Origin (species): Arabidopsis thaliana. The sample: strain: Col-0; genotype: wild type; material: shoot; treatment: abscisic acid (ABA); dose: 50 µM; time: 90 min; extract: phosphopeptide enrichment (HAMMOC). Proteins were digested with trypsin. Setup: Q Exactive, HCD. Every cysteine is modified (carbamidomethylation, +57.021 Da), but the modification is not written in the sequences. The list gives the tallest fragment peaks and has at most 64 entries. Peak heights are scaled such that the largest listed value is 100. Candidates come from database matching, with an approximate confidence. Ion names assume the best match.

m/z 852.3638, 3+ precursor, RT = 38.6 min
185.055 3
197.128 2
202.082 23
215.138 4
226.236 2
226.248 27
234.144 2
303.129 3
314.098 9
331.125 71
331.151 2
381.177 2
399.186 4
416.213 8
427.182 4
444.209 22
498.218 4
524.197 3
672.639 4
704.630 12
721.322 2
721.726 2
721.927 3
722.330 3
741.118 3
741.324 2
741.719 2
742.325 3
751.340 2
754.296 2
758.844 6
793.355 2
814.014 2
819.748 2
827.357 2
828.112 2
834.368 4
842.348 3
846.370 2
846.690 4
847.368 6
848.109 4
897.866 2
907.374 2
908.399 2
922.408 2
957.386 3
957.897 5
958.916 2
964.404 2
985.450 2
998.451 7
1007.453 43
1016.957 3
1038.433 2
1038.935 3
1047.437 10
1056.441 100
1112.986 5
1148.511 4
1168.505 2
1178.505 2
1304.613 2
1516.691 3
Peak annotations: 234.14: y2 +SK, 722.33: y7, 922.41: y9 +AE, 1148.51: y11 +PE, 1304.61: y12 +R, 1516.69: y14 +PD, 758.84: y14(2+), 842.35: y15(2+) +S[Phospho], 957.39: y17(2+) +TE, 1056.44: y19(2+) +PT, 1112.99: y20(2+) +I, 742.33: y20(3+), 202.08: b2 +SN, 331.13: b3 +E, 444.21: b4 +I, 793.36: y15-H3PO4(2+), 897.87: y16-H2O(2+), 908.40: y17-H3PO4(2+), 958.92: y18-H3PO4(2+), 1007.45: y19-H3PO4(2+), 1047.44: y19-H2O(2+), 1168.51: y21-H2O(2+), 185.06: b2-NH3, 314.10: b3-NH3, 427.18: b4-NH3, 303.13: a3, 416.21: a4, 846.37: p-H2O(3+), 846.69: p-NH3(3+)
Candidate sequences:
* SNEIPTTES[Phospho]PDRPEAEGSSEQSK (99%)
Mods: phosphorylation on S9
Chemical formula: C99H160N29O48P
Mass error: -0.5 ppm
Explained intensity: 72%
Backbone bonds with an ion: 11 of 22
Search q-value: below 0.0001